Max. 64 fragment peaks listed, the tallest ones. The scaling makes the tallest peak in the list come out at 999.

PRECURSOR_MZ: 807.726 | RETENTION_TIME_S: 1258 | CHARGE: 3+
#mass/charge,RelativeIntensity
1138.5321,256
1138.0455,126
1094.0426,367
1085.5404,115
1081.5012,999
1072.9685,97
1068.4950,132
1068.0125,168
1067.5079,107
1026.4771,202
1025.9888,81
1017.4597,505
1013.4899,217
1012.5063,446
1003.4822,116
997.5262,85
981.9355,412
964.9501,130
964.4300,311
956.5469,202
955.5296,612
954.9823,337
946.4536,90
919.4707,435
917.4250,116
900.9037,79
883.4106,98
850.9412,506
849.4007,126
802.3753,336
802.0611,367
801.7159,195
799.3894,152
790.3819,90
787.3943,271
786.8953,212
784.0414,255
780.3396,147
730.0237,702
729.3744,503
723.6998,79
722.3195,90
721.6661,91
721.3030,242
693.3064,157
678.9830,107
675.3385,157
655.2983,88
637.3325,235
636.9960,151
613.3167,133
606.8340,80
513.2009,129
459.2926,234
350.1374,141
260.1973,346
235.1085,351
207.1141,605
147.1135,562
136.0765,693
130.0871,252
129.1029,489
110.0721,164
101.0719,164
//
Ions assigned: 147.1135 -> y1, 260.1973 -> y2, 459.2926 -> y4, 606.8340 -> y10^2+, 729.3744 -> y12^2+, 786.8953 -> y13^2+, 850.9412 -> y14^2+, 919.4707 -> y15^2+, 954.9823 -> y16^2+, 1012.5063 -> y17^2+, 675.3385 -> y17^3+, 1094.0426 -> y18^2+, 235.1085 -> b2, 513.2009 -> b4, 721.3030 -> b6, 849.4007 -> b7, 964.4300 -> b8, 917.4250 -> b15^2+, 981.9355 -> b16^2+, 1017.4597 -> b17^2+, 1081.5012 -> b18^2+, 1138.0455 -> b19^2+, 129.1029 -> y1-H2O, 130.0871 -> y1-NH3, 946.4536 -> y16-NH3^2+, 1003.4822 -> y17-H2O^2+, 1085.5404 -> y18-NH3^2+, 1072.9685 -> b18-NH3^2+, 207.1141 -> a2, 693.3064 -> a6, 801.7159 -> prec-H2O^3+, 802.0611 -> prec-NH3^3+, 350.1374 -> int(YDA), 101.0719 -> Imm-Q, 110.0721 -> Imm-H, 136.0765 -> Imm-Y, 787.3943 -> y13^2+ isotope
Matches: {"AYYDAHKDNMPREEIEAQIK": 0.99}
Modifications: none
Bond coverage: 13 of 19
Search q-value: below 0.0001
Order taken from the database: A1-Y2, N9-M10, P11-I15

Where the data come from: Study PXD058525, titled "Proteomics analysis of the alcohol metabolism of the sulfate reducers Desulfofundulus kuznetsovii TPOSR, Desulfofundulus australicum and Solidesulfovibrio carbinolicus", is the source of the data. Sample conditions: material: cells; genotype: wild type; treatment: electron donor: methanol; dose: 20 mM; medium: sulfate basal medium with cobalt and vitamin B12; time: mid-exponential phase. Enzymatic digestion was performed using trypsin. Fragmentation was carried out by HCD, with Orbitrap Exploris 480 as the instrument.